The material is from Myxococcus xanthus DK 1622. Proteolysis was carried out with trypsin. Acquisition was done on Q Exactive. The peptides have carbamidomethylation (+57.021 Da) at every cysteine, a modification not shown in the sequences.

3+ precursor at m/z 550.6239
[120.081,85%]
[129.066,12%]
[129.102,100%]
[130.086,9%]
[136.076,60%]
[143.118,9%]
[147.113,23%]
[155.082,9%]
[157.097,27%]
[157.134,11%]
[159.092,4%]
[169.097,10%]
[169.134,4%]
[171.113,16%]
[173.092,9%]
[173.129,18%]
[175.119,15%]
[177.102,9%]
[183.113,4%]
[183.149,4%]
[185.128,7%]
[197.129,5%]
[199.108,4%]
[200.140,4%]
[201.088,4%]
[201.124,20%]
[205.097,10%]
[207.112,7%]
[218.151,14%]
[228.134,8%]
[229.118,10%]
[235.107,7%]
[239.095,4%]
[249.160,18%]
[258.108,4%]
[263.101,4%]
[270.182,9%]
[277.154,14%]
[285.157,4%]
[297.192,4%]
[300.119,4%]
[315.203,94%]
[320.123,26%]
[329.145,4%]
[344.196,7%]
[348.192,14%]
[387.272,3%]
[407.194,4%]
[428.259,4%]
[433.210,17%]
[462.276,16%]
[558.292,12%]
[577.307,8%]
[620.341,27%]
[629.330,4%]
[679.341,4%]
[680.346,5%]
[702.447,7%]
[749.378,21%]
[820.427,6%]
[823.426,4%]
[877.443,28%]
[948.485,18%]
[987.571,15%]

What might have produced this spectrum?
1. GVIGFDLAGAEASFPAK	very high, 99%

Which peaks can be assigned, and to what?
147.113: y1
218.151: y2
315.203: y3
462.276: y4
620.341: y6
749.378: y7
820.427: y8
877.443: y9
948.485: y10
157.097: b2
270.182: b3
130.086: y1-NH3
200.140: y2-H2O
201.124: y2-NH3
297.192: y3-H2O
129.102: a2
129.066: internal-AG
143.118: internal-IG-CO
157.134: internal-LA-CO
169.097: internal-PA
171.113: internal-IG
173.092: internal-AE-CO
177.102: internal-GF-CO
185.128: internal-LA
201.088: internal-AE
205.097: internal-GF
207.112: internal-SF-CO
229.118: internal-DL
235.107: internal-SF
258.108: internal-GAE
263.101: internal-FD
320.123: internal-GFD
329.145: internal-AGAE
433.210: internal-IGFD
120.081: imm F

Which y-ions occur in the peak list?
y1, y2, y3, y4, y6, y7, y8, y9 and y10.

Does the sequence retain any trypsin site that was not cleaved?
There are none.

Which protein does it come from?
adenosine deaminase (add, Q1DC52), residues 165 to 181.